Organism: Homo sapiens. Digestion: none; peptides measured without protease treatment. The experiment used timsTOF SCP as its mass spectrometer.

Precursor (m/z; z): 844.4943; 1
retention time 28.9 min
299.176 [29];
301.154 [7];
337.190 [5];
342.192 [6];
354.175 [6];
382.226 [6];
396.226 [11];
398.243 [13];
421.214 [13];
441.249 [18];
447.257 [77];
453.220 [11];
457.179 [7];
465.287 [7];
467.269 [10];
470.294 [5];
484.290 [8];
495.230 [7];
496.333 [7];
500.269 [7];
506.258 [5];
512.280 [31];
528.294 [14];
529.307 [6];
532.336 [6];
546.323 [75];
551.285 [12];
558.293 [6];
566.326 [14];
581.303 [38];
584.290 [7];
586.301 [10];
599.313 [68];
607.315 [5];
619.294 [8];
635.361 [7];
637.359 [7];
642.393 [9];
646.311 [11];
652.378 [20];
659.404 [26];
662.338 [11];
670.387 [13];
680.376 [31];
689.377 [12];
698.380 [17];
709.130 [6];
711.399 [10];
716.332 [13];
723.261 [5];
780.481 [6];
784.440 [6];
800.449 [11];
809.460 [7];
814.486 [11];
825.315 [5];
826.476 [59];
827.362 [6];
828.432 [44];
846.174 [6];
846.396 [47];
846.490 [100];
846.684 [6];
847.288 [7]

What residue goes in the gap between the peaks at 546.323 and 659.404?
That is a gap of 113.081, so it matches leucine or isoleucine (L/I) (residue mass 113.084).

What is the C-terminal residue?
Lysine, i.e. K.

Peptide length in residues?
Number of residues: 8.

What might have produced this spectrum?
ANIVNSVK
Estimated probability: 99%
Other possibilities: -

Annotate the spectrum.
299.176	b3
301.154	int VNS
398.243	b4
441.249	int NIVN
447.257	y4
484.290	a5
512.280	b5
529.307	y5-NH3
546.323	y5
581.303	b6-H2O
599.313	b6
642.393	y6-NH3
659.404	y6
670.387	a7
680.376	b7-H2O
698.380	b7
826.476	precursor-H2O

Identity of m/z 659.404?
m/z 659.404 is labelled y6, which refers to the last 6 residues (IVNSVK), charge 1+.

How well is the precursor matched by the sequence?
Since the calculated m/z is 844.4887, the error works out to +6.6 ppm.

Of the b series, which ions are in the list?
b3, b4, b5, b6 and b7.

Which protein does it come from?
Ferroptosis suppressor protein 1 (AIFM2, Q9BRQ8), residues 307 to 314.